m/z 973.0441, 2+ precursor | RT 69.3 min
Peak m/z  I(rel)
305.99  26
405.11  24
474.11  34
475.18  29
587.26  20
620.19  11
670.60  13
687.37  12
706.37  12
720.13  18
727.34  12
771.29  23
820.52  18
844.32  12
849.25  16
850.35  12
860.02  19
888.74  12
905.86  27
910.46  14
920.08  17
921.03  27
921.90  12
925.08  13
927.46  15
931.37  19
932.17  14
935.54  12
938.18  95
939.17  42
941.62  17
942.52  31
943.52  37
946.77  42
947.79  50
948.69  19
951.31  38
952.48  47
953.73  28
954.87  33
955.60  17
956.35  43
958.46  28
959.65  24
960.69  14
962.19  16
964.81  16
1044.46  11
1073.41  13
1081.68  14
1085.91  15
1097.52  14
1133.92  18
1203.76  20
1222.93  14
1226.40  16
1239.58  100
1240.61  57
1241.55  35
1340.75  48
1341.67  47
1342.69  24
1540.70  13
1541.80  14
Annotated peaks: 475.18 is y4, 687.37 is y6 +LV, 942.52 is y9 +VGV, 1239.58 is y12 +PAE, 620.19 is y12++, 1340.75 is y13 +T, 727.34 is y14++ +I, 1540.70 is y15 +S, 820.52 is y16++ +V, 305.99 is b2 +(+57.02)-TF, 405.11 is b3 +V, 706.37 is b6 +SIT, 474.11 is b4-H2O, 587.26 is b5-H2O, 1240.61 is y12 13C, 1341.67 is y13 13C, 1541.80 is y15 13C
Possible sequences: {"(+57.02)-TFVSITPAEVGVLVGKDR": 0.30}

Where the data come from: Proteins were subjected to digestion with trypsin. The technique used to fragment the peptides was CID. Low-resolution MS/MS; allow 0.5 m/z on fragment masses.